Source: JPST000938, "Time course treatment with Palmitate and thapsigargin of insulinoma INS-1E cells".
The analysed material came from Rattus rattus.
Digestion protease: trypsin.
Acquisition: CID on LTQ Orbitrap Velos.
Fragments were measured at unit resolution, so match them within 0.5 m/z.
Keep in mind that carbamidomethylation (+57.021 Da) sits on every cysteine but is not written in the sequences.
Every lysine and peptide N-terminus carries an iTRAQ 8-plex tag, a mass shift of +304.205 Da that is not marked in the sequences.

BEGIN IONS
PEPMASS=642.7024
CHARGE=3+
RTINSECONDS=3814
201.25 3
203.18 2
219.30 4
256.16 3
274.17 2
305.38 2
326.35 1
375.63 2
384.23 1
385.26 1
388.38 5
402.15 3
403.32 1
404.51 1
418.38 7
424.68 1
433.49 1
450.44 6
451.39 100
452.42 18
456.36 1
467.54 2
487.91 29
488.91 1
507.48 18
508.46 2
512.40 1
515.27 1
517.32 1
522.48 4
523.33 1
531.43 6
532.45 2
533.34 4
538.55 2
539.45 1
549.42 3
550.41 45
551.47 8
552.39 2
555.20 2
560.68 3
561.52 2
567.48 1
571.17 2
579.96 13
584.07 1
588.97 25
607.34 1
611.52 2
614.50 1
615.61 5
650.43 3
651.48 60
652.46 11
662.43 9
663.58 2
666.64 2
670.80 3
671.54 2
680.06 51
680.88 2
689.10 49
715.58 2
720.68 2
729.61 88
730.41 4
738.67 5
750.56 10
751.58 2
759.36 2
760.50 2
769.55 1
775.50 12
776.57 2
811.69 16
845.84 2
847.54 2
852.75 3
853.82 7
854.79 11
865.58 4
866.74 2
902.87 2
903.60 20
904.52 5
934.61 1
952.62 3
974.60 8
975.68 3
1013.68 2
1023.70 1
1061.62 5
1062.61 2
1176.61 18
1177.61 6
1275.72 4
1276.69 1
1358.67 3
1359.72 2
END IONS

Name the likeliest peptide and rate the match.
LDELQASDVTVK, probability 99%

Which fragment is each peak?
  451.39 y1+
  550.41 y2+
  651.48 y3+
  750.56 y4+
  865.58 y5+
  952.62 y6+
  1023.70 y7+
  418.38 b1+
  533.34 b2+
  662.43 b3+
  775.50 b4+
  903.60 b5+
  974.60 b6+
  487.91 b6++
  1061.62 b7+
  531.43 b7++
  1176.61 b8+
  588.97 b8++
  1275.72 b9+
  689.10 b10++
  738.67 b11++
  522.48 b7-H2O++
  579.96 b8-H2O++
  680.06 b10-H2O++
  729.61 b11-H2O++
  452.42 y1+ isotope
  551.47 y2+ isotope
  652.46 y3+ isotope
  663.58 b3+ isotope
  751.58 y4+ isotope
  776.57 b4+ isotope
  866.74 y5+ isotope
  904.52 b5+ isotope
  975.68 b6+ isotope
  1062.61 b7+ isotope
  1177.61 b8+ isotope
  1276.69 b9+ isotope

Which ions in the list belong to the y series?
y1, y2, y3, y4, y5, y6 and y7.

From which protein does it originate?
Nucleoprotein TPR (Tpr, F1MA98, Rattus norvegicus), residues 166 to 177.